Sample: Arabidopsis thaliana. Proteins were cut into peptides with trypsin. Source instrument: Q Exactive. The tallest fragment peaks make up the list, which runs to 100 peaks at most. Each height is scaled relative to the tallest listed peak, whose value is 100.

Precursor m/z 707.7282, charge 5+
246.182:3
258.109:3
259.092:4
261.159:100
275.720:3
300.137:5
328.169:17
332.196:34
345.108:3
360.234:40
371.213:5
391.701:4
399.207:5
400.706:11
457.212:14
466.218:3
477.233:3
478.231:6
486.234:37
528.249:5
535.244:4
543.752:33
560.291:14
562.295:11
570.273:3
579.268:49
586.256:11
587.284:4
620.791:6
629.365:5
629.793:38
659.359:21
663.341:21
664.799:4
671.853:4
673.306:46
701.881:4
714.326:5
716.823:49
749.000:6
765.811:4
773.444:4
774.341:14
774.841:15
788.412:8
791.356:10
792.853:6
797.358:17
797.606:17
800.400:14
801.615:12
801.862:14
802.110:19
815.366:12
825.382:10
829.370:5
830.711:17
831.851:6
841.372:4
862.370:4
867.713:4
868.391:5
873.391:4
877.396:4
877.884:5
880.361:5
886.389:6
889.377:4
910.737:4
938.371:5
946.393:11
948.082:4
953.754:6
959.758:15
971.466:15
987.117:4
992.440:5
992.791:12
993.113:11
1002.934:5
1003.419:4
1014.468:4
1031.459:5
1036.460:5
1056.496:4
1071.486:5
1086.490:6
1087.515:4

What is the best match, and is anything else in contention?
FLAPMVEEQTQQKIDNDDSSTADGNHTSDKGR
Probability correct: 0.99

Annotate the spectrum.
261.159  b2
579.268  y11++
716.823  y14++
673.306  y13++
360.234  y3
629.793  y12++
486.234  y9++
332.196  b3
543.752  y10++
663.341  y6
659.359  b6
328.169  PMV internal
830.711  y23+++
774.841  y15++ M+1
971.466  y9
774.341  y15++
800.400  y7
457.212  PMVE internal
560.291  b5
400.706  y7++
586.256  PMVEE internal
562.295  y5
946.393  y18++
788.412  b7
1086.490  y10
831.851  y16++
620.791  y12-H2O++
992.440  y27+++
1002.934  y19++
880.361  y17-NH3++
399.207  APMV internal
300.137  APM internal
535.244  y10-NH3++
873.391  y24+++
664.799  y13-NH3++
391.701  y7-H2O++
259.092  EE internal
570.273  y11-H2O++
477.233  y9-H2O++
258.109  EQ internal

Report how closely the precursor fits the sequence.
Computed m/z 707.7266, giving +2.3 ppm error.

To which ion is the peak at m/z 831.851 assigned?
m/z 831.851 is labelled y16++, which refers to the last 16 residues (DDSSTADGNHTSDKGR), charge 2+.

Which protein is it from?
Membrane protein of ER body-like protein (MEBL, Q8LPT3), residues 408 to 439 (shared; other genes: 2).